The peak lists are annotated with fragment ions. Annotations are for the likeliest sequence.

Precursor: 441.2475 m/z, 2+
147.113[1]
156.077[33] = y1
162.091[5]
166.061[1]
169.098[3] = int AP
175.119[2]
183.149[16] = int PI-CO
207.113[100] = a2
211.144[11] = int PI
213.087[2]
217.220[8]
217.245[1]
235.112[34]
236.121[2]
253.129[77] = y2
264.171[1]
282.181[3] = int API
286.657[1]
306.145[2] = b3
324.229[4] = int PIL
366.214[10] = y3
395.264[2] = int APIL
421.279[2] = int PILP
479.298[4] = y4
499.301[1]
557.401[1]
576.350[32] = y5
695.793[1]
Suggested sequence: SFAPILPH
Confidence: near certain, 99%
Modified residues: none | Molecular formula: C43H64N10O10 | Monoisotopic mass: 880.4807 Da | Error: -0.3 ppm | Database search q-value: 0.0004 | Species: Homo sapiens | Cleavage: one end was not made by the enzyme

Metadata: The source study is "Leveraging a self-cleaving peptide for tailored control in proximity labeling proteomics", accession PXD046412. Sampled organism(s): Homo sapiens. The sample: material: cells; extract: streptavidin pull-down of biotinylated proteins. Protein digestion was performed with trypsin. Instrument used: Q Exactive HF. Note that fragments of known charge are reported as if singly charged.